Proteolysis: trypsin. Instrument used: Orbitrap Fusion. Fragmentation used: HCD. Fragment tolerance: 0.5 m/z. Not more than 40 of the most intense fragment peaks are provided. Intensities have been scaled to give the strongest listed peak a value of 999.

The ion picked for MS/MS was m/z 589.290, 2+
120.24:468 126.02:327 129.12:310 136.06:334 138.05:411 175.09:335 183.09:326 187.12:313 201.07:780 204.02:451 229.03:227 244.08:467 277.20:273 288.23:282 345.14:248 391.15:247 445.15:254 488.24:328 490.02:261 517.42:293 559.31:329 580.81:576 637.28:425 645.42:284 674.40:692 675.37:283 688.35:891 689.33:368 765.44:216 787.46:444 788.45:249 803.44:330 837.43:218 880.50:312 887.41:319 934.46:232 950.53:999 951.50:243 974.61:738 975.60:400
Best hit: GGEFVTPDDIK
Match probability: 98%
Mods: none | Molecular formula: C52H80N12O19 | Calculated monoisotopic mass: 1176.5663 Da | Backbone bonds with an ion: 4 of 10 | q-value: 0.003 | Measured neutral mass: 1176.565 Da
Peak assignments:
- F immonium, 120.24
- y_1-H2O, 129.12
- b_3, 244.08
- b_4, 391.15
- y_6, 688.35
- y_6 isotope, 689.33
- y_7, 787.46
- y_7 isotope, 788.45
- b_8, 803.44
- y_8, 934.46